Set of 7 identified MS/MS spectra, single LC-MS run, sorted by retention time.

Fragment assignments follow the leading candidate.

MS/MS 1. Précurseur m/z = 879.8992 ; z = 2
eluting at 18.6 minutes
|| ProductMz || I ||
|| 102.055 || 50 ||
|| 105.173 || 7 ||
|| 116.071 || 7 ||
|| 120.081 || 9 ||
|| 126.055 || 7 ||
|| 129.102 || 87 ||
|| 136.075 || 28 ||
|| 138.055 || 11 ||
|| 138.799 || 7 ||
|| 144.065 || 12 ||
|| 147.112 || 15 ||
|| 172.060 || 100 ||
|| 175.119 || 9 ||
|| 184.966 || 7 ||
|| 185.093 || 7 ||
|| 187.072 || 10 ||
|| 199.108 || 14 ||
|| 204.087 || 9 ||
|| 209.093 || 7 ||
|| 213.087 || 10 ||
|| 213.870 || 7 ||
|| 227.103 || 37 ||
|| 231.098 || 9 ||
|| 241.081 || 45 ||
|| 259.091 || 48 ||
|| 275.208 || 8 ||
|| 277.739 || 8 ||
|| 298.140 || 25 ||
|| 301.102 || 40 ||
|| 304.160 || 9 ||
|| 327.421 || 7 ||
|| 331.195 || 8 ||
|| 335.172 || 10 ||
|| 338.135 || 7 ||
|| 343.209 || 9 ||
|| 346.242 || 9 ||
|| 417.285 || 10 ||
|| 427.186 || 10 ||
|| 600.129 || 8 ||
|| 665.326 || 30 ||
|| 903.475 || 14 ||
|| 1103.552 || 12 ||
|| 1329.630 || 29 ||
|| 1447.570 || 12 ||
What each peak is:
- 147.112: y_1 +K
- 275.208: y_2 +K
- 346.242: y_3 +A
- 417.285: y_4 +A
- 903.475: y_8
- 1103.552: y_10 +AE
- 665.326: y_12^2 +PE
- 172.060: b_1 +(+42.01)-E
- 301.102: b_2 +E
- 129.102: y_1-H2O
- 144.065: a_1
- 298.140: internal PEA
- 102.055: E immonium
Candidate: (+42.01)-EEEPEAEEEEVAAKK (firm)
Mods: acetylation on the N-terminus
Molecular formula: C73H115N17O33
Precursor mass error: -0.3 ppm
Intensity explained: 50%

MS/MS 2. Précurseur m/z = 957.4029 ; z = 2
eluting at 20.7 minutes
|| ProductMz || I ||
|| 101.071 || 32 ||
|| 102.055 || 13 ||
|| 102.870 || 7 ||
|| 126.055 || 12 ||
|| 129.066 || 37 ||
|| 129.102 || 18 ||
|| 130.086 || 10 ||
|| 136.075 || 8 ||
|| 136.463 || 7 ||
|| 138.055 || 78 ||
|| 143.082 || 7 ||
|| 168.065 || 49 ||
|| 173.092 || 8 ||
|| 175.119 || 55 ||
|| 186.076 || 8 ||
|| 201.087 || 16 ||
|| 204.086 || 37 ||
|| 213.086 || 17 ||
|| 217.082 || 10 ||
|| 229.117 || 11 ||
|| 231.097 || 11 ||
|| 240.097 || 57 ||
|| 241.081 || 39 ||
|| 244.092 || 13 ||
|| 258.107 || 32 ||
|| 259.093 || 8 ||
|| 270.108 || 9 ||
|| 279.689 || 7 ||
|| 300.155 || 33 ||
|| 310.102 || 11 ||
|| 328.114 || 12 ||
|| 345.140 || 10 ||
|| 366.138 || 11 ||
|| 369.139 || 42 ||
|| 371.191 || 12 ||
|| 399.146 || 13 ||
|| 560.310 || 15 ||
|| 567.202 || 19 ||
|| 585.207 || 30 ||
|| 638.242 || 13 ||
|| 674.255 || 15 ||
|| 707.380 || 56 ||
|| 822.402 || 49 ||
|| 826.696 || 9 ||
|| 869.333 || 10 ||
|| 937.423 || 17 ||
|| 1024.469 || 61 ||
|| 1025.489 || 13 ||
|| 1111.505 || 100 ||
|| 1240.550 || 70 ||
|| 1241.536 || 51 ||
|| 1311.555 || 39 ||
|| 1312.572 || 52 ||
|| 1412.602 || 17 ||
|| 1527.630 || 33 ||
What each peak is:
- 175.119: y_1 +R
- 560.310: y_5
- 707.380: y_6 +F
- 822.402: y_7 +D
- 937.423: y_8 +D
- 1024.469: y_9 +S
- 1111.505: y_10 +S
- 1240.550: y_11 +E
- 1311.555: y_12 +A
- 1412.602: y_13 +T
- 1527.630: y_14 +D
- 258.107: b_2 +EQ
- 674.255: b_6
- 240.097: b_2-H2O
- 241.081: b_2-NH3
- 369.139: b_3-H2O
- 585.207: b_5-H2O
- 102.055: a_1
- 173.092: internal TA
- 201.087: internal AE
- 217.082: internal DT
- 101.071: Q immonium
Candidate: EQQ(+0.98)DTAESSDDFGSQLR (good)
Mods: deamidation on Q3
Molecular formula: C76H116N22O36
Precursor mass error: -0.5 ppm
Intensity explained: 56%

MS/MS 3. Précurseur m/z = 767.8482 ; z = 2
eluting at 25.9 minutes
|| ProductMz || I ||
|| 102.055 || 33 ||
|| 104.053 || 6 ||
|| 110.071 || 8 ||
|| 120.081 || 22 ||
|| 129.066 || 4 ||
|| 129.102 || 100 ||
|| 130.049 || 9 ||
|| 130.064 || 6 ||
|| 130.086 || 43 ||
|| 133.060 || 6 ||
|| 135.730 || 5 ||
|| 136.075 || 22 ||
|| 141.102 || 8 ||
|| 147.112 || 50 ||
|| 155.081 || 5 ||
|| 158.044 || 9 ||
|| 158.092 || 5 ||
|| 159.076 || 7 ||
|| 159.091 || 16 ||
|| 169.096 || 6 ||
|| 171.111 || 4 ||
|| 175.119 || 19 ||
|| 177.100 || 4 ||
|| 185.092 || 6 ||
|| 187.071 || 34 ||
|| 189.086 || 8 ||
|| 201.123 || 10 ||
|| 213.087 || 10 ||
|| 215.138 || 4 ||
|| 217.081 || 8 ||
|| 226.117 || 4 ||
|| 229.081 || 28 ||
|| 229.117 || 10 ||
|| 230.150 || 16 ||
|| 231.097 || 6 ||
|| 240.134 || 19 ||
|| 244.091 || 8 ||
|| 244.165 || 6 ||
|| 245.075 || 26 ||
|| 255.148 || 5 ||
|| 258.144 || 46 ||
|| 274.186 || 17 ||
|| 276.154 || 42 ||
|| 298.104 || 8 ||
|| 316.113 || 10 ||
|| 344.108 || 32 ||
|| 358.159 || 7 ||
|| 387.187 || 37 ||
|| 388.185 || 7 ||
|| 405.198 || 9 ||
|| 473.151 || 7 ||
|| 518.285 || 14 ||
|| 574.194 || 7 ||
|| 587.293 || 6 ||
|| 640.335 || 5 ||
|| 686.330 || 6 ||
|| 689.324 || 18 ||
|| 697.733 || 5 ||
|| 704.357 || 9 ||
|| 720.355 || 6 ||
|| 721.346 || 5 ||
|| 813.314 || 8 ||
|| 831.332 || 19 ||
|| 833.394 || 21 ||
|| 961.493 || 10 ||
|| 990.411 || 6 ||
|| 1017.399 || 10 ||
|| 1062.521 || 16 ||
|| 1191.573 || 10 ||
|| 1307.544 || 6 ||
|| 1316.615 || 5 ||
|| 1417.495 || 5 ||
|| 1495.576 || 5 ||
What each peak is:
- 147.112: y_1 +K
- 276.154: y_2 +E
- 405.198: y_3 +E
- 518.285: y_4 +I
- 704.357: y_5 +W
- 833.394: y_6 +E
- 961.493: y_7 +K
- 1062.521: y_8 +T
- 1191.573: y_9 +E
- 689.324: y_11^2 +AD
- 158.044: b_1 +(+42.01)-D
- 229.081: b_2 +A
- 344.108: b_3 +D
- 473.151: b_4 +E
- 574.194: b_5 +T
- 831.332: b_7 +KE
- 1017.399: b_8 +W
- 129.102: y_1-H2O
- 130.086: y_1-NH3
- 258.144: y_2-H2O
- 387.187: y_3-H2O
- 587.293: y_9-H2O^2
- 813.314: b_7-H2O
- 130.049: a_1
- 316.113: a_3
- 159.076: internal AD-CO
- 187.071: internal AD
- 213.087: internal ET-H2O
- 217.081: internal DE-CO
- 230.150: internal TK
- 231.097: internal ET
- 245.075: internal DE
- 102.055: E immonium
- 159.091: W immonium
Candidate: (+42.01)-DADETKEWIEEK (firm)
Mods: acetylation on the N-terminus
Molecular formula: C66H99N15O27
Precursor mass error: -1.1 ppm
Intensity explained: 71%

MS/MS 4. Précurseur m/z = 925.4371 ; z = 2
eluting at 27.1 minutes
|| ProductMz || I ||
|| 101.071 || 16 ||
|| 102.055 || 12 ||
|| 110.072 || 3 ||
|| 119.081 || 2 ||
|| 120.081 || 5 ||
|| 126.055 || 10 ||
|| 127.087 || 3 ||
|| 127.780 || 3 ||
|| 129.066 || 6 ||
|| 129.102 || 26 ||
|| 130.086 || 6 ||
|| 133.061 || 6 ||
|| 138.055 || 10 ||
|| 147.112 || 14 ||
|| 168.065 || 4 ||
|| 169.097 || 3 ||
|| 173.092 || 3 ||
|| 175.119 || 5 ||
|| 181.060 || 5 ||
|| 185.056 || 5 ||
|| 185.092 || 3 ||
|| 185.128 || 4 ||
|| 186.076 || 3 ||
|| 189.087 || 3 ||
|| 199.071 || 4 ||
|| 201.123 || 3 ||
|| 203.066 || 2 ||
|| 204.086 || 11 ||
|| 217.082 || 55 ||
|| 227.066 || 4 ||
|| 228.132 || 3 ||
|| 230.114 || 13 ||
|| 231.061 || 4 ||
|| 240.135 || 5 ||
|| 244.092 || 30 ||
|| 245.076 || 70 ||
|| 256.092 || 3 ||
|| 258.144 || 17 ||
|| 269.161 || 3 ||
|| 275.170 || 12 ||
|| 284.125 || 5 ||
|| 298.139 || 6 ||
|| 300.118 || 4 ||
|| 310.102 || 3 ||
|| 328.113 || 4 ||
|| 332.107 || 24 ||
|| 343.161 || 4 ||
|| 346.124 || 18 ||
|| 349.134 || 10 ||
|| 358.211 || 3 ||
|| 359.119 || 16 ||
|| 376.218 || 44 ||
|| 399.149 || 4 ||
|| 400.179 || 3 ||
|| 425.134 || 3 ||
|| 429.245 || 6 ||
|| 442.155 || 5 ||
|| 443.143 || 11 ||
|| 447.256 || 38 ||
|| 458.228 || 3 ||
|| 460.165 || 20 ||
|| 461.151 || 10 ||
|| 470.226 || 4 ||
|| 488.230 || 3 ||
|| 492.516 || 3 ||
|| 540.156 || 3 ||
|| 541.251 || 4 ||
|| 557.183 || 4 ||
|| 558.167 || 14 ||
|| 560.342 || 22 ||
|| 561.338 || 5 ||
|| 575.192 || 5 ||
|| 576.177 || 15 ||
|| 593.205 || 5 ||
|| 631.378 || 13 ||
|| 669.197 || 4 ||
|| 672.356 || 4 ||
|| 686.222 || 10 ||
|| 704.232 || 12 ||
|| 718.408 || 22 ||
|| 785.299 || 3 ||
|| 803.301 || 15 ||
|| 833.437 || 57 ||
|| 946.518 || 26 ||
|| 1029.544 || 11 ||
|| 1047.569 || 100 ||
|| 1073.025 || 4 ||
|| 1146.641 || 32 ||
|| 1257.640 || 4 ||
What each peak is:
- 147.112: y_1 +K
- 275.170: y_2 +Q
- 376.218: y_3 +T
- 447.256: y_4 +A
- 560.342: y_5 +L
- 631.378: y_6 +A
- 718.408: y_7 +S
- 833.437: y_8 +D
- 946.518: y_9 +I
- 1047.569: y_10 +T
- 1146.641: y_11 +V
- 245.076: b_2 +DQ(+0.98)
- 346.124: b_3 +T
- 461.151: b_4 +D
- 576.177: b_5 +D
- 704.232: b_6 +Q
- 803.301: b_7 +V
- 129.102: y_1-H2O
- 130.086: y_1-NH3
- 258.144: y_2-NH3
- 358.211: y_3-H2O
- 429.245: y_4-H2O
- 227.066: b_2-H2O
- 328.113: b_3-H2O
- 443.143: b_4-H2O
- 558.167: b_5-H2O
- 686.222: b_6-H2O
- 785.299: b_7-H2O
- 217.082: a_2
- 173.092: internal AT
- 185.056: internal DS-H2O
- 185.128: internal AL
- 201.123: internal VT
- 203.066: internal DS
- 228.132: internal QV
- 230.114: internal TQ
- 231.061: internal DD
- 244.092: internal DQ
- 332.107: internal TDD
- 343.161: internal DQV
- 359.119: internal DDQ
- 460.165: internal TDDQ
- 101.071: Q immonium
Candidate: DQ(+0.98)TDDQVTIDSALATQK (firm)
Mods: deamidation on Q2
Molecular formula: C75H124N20O34
Precursor mass error: +0.4 ppm
Intensity explained: 79%

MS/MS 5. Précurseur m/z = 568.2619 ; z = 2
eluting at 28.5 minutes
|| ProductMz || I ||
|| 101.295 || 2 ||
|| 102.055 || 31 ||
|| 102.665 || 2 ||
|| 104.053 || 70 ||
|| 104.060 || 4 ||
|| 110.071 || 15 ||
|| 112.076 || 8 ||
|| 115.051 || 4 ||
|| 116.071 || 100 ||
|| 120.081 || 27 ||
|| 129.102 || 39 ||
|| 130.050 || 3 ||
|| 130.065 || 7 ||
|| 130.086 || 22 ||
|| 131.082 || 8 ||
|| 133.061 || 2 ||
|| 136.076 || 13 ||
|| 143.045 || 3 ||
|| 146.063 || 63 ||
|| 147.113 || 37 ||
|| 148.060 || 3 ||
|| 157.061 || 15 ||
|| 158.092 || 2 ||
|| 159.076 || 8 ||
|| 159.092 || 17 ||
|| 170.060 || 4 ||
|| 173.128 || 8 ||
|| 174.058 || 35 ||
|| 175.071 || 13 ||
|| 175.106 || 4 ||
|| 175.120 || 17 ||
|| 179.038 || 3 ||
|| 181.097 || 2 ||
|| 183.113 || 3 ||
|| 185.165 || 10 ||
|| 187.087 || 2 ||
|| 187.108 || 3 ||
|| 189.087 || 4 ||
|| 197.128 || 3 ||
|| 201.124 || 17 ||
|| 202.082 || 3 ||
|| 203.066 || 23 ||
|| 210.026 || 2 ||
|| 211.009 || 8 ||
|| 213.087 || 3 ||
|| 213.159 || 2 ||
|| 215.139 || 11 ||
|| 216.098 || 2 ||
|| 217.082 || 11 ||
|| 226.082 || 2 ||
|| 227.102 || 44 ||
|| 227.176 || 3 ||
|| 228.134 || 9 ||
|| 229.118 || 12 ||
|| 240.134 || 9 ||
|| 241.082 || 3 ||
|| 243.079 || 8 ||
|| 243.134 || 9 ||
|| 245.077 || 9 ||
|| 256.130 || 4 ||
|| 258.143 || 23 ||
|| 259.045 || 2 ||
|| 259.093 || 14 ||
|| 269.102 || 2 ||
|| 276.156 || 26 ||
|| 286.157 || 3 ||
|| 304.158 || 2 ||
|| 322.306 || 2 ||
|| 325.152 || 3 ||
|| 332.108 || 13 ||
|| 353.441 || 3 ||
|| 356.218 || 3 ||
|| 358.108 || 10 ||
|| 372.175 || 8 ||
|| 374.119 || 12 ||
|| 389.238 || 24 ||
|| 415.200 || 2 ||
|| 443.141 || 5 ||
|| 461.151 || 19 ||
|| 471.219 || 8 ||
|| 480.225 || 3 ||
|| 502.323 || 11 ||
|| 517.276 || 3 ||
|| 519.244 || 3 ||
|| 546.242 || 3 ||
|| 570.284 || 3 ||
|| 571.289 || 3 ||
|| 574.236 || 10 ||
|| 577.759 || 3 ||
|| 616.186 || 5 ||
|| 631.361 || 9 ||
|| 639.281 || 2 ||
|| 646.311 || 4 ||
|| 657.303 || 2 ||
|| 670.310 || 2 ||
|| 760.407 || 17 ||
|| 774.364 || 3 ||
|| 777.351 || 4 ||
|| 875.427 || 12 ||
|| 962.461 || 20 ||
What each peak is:
- 147.113: y_1 +K
- 276.156: y_2 +E
- 389.238: y_3 +L
- 502.323: y_4 +I
- 631.361: y_5 +E
- 760.407: y_6 +E
- 875.427: y_7 +D
- 962.461: y_8 +S
- 174.058: b_1 +(+42.01)-M
- 129.102: y_1-H2O
- 130.086: y_1-NH3
- 258.143: y_2-H2O
- 243.079: b_2-H2O
- 358.108: b_3-H2O
- 616.186: b_5-H2O
- 146.063: a_1
- 332.108: internal SDE
- 356.218: internal EIL
- 372.175: internal EEI
- 374.119: internal DEE
- 461.151: internal SDEE
- 102.055: E immonium
- 104.053: M immonium
Candidate: (+42.01)-MSDEEILEK (firm)
Mods: acetylation on the N-terminus
Molecular formula: C47H78N10O20S
Precursor mass error: -1.9 ppm
Intensity explained: 46%

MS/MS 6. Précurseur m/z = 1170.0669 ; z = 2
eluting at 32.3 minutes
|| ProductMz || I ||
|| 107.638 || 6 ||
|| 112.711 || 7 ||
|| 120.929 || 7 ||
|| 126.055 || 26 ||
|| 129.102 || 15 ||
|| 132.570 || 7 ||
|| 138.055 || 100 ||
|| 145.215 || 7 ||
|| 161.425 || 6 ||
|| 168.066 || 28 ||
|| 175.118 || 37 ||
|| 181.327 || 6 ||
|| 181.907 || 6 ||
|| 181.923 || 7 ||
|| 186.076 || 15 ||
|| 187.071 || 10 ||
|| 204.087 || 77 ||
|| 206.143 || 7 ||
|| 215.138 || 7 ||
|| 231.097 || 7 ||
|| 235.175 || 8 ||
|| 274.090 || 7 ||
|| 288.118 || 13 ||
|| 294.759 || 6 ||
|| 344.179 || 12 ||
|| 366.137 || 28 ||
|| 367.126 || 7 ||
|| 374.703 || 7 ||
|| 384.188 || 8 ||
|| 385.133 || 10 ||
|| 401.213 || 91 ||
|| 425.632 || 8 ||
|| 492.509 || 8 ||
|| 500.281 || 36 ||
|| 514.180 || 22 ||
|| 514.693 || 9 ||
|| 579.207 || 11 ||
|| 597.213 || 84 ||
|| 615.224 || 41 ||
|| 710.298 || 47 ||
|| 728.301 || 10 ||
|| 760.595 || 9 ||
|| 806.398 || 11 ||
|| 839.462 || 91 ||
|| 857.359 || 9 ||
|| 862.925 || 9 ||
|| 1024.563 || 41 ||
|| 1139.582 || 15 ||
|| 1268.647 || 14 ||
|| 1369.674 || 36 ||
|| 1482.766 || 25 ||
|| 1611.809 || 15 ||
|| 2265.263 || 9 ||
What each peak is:
- 175.118: y_1 +R
- 401.213: y_3 +PE
- 500.281: y_4 +V
- 839.462: y_7 +PLE
- 1024.563: y_9 +GK
- 1268.647: y_11 +ED
- 1369.674: y_12 +T
- 1482.766: y_13 +L
- 1611.809: y_14 +E
- 385.133: b_4
- 514.180: b_5 +E
- 615.224: b_6 +T
- 728.301: b_7 +I
- 857.359: b_8 +E
- 384.188: y_3-NH3
- 367.126: b_4-H2O
- 597.213: b_6-H2O
- 710.298: b_7-H2O
- 187.071: internal GE
- 215.138: internal TI
- 231.097: internal ET
- 288.118: internal TGE
- 344.179: internal ETI
Candidate: (-17.03)-QDTGETIELTEDGKPLEVPER (firm)
Mods: cyclisation to pyroglutamate on the N-terminus
Molecular formula: C99H159N25O40
Precursor mass error: +0.7 ppm
Intensity explained: 59%

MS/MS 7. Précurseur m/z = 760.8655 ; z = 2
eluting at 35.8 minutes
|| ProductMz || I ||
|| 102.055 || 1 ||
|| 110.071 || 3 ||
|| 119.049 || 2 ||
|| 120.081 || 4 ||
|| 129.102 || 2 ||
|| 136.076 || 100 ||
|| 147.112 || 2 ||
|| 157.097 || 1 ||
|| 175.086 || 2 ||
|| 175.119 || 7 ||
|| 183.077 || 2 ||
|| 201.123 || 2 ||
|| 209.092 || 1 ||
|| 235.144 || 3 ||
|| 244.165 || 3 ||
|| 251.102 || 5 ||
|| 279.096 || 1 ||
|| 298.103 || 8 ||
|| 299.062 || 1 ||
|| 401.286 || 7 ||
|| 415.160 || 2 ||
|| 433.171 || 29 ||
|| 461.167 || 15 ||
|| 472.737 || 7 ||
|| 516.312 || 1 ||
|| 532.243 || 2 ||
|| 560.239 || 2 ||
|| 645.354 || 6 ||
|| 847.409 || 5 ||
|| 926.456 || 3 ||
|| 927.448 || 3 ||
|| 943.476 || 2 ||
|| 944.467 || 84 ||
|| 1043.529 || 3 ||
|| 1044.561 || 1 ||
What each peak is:
- 175.119: y_1 +R
- 401.286: y_3 +LL
- 516.312: y_4 +D
- 645.354: y_5 +Q(+0.98)
- 847.409: y_7 +SD
- 944.467: y_8 +P
- 472.737: y_8^2
- 1043.529: y_9 +V
- 926.456: y_8-H2O
- 927.448: y_8-NH3
- 183.077: b_2-NH3
- 298.103: b_3-NH3
- 461.167: b_4-NH3
- 560.239: b_5-NH3
- 251.102: internal DY-CO
- 279.096: internal DY
- 136.076: Y immonium
Candidate: QADYVPSDQ(+0.98)DLLR (firm)
Mods: deamidation on Q9
Molecular formula: C65H101N17O25
Precursor mass error: +0.7 ppm
Intensity explained: 80%

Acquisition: Sample origin: Homo sapiens. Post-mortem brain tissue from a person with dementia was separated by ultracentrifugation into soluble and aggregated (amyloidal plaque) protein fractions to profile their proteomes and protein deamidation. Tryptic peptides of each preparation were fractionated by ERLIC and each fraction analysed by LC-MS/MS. Digestion: trypsin. How were the ions fragmented? By HCD.